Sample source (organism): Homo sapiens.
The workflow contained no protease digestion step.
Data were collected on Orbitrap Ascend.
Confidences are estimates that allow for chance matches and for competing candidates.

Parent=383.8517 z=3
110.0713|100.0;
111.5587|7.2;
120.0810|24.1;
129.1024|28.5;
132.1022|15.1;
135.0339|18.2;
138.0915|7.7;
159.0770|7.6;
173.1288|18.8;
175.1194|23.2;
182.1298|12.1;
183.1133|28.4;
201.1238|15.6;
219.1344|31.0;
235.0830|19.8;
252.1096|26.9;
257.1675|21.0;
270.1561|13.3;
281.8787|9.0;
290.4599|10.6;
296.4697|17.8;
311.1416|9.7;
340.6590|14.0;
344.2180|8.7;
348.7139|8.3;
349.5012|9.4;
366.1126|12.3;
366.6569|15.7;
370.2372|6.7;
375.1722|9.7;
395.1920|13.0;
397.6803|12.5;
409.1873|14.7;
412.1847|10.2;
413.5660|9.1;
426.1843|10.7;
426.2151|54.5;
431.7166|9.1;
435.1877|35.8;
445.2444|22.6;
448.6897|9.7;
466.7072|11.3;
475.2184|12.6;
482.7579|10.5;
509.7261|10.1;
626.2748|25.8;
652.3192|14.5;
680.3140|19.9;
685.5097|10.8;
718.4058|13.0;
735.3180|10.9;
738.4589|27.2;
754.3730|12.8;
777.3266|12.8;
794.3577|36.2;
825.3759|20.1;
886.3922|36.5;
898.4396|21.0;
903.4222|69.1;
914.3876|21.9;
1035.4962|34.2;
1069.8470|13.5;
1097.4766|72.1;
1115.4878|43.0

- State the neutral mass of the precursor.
  The value is 1148.533 Da, the product of (m/z − 1.00728) and 3.

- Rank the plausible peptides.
  * NHEREQHSL 99%

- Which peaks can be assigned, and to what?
  - immonium H, 110.0713
- y1, 132.1022
- y2-H2O, 201.1238
- y2, 219.1344
- b2-NH3, 235.0830
- b2, 252.1096
- b6++, 397.6803
- b8++, 509.7261
- b6-NH3, 777.3266
- b6, 794.3577
- y7, 898.4396
- b7-NH3, 914.3876
- y8, 1035.4962

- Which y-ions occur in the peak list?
  y1, y2, y7 and y8.